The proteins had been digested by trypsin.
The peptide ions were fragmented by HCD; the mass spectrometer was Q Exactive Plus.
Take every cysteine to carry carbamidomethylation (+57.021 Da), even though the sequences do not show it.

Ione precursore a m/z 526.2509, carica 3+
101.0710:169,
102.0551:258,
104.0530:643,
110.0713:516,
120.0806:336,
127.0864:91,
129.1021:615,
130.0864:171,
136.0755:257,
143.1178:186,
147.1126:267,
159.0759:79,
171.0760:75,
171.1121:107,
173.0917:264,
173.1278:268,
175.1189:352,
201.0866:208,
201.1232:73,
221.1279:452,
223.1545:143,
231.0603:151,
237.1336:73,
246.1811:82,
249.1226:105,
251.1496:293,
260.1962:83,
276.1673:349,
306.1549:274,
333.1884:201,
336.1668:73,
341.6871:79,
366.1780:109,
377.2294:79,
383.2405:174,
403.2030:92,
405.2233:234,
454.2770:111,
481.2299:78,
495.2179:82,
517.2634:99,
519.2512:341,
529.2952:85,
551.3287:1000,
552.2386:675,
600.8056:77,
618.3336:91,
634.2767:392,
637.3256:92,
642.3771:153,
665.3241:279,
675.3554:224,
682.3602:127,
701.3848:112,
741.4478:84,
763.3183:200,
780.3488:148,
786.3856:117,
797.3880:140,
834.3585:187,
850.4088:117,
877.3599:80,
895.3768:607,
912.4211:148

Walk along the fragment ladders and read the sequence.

The precursor at m/z 526.2509 with charge 3+ has a neutral mass of 1575.731 Da.

y series, C-terminal end first, starting from the mass of water plus a proton (19.018):
y1 147.1126: +128.0948 = K
y2 246.1811: +99.0685 = V
y3 383.2405: +137.0594 = H
y4 454.2770: +71.0365 = A
y5 551.3287: +97.0517 = P
y6 682.3602: +131.0315 = M
y7 797.3880: +115.0278 = D
y8 912.4211: +115.0331 = D
MH+ exceeds the last y ion by 664.32, corresponding to residues not identified by this step

b ladder from the N-terminus, baseline proton = 1.007:
b2 251.1496: +250.1423 = a gap that could be H + L/I
b3 366.1780: +115.0284 = D
b4 495.2179: +129.0399 = E
b5 552.2386: +57.0207 = G
b6 665.3241: +113.0855 = L/I
b7 780.3488: +115.0247 = D
b8 895.3768: +115.0280 = D

These steps get as far as [250.1423]DEGLDDMPAHVK, leaving the gaps open. I and L are not distinguished.

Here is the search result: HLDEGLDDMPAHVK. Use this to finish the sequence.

The gap of 250.1423 is HL, calculated 250.143.
Total: 1575.735 Da calculated, 1575.731 Da from the precursor.

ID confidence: confident
Identified fragments:
551.3287,y5
552.2386,b5
104.0530,imm M
129.1021,y1-H2O
895.3768,b8
110.0713,imm H
276.1673,y5++
251.1496,b2
665.3241,b6
306.1549,PAH internal
147.1126,y1
102.0551,imm E
405.2233,PAHV internal
143.1178,GL-CO internal
383.2405,y3
130.0864,y1-NH3
231.0603,DD internal
780.3488,b7
912.4211,y8
223.1545,a2
797.3880,y7
682.3602,y6
454.2770,y4
366.1780,b3
171.1121,GL internal
637.3256,a6
246.1811,y2
495.2179,b4
877.3599,b8-H2O
341.6871,y6++
237.1336,HV internal